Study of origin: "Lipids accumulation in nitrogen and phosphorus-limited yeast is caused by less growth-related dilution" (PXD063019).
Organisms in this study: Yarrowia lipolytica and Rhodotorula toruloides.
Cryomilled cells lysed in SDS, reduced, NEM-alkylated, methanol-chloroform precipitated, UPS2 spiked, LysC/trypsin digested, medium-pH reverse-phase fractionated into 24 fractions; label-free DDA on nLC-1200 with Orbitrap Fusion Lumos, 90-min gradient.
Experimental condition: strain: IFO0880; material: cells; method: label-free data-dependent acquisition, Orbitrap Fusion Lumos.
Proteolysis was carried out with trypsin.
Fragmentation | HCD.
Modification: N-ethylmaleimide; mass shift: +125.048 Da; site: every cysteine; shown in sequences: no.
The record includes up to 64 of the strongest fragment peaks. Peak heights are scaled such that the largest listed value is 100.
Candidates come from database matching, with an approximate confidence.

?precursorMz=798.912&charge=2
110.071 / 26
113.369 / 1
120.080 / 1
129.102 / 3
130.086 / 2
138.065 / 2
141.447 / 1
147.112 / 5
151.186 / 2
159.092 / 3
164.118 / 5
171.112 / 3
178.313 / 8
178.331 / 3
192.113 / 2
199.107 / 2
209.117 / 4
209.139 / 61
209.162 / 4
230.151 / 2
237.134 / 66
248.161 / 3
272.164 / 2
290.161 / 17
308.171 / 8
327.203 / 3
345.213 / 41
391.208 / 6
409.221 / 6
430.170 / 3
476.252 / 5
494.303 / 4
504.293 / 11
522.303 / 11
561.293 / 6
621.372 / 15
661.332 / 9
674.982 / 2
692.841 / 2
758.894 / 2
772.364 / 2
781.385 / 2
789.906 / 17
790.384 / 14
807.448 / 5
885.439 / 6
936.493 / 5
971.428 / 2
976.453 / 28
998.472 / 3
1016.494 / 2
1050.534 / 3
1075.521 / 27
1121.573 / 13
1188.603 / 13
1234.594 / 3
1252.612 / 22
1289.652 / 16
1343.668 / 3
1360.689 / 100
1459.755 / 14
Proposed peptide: HVATLVWENAMPTK 99%
Modified residues: none
Share of listed intensity explained: 89%
Backbone bonds with an ion: 13 of 13
Residues the ladder does not order: none
Peak labels:
  110.071 immonium H
  129.102 y1-H2O
  130.086 y1-NH3
  147.112 y1
  159.092 immonium W
  171.112 int. VA
  199.107 int. PT
  209.139 a2
  230.151 y2-H2O
  237.134 b2
  248.161 y2
  290.161 b3-H2O
  308.171 b3
  327.203 y3-H2O
  345.213 y3
  391.208 b4-H2O
  409.221 b4
  430.170 int. WEN
  476.252 y4
  504.293 b5-H2O
  522.303 b5
  561.293 b10++
  621.372 b6
  661.332 y6
  772.364 y7-H2O
  789.906 parent-H2O++
  807.448 b7
  936.493 b8
  976.453 y8
  1050.534 b9
  1075.521 y9
  1121.573 b10
  1188.603 y10
  1234.594 b11-H2O
  1252.612 b11
  1289.652 y11
  1343.668 y12-NH3
  1360.689 y12
  1459.755 y13